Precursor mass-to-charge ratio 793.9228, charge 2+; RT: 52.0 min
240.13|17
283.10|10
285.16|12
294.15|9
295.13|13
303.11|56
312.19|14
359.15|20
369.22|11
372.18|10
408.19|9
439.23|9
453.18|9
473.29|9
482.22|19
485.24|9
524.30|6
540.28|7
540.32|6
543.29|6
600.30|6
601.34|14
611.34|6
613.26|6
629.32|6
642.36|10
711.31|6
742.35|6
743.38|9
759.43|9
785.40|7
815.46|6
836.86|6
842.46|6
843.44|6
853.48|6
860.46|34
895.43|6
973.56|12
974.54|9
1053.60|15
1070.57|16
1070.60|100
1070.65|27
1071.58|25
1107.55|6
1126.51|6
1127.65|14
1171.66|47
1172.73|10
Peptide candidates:
* MGNITPLTGTQGQIR - 99%
Mods: none | Precursor mass error: +4.0 ppm | Matched intensity: 47% | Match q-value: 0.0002 | Measured neutral mass: 1585.831 Da
Ion assignments:
GNI internal	285.16
b3+	303.11
ITP internal	312.19
PLTG internal	369.22
y4+	473.29
y5+	601.34
parent-NH3++	785.40
y8-H2O+	842.46
y8-NH3+	843.44
y8+	860.46
y9+	973.56
y10+	1070.60
y11+	1171.66

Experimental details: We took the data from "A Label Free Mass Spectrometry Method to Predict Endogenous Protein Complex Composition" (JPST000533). Organism of origin: Arabidopsis thaliana. Protease: trypsin.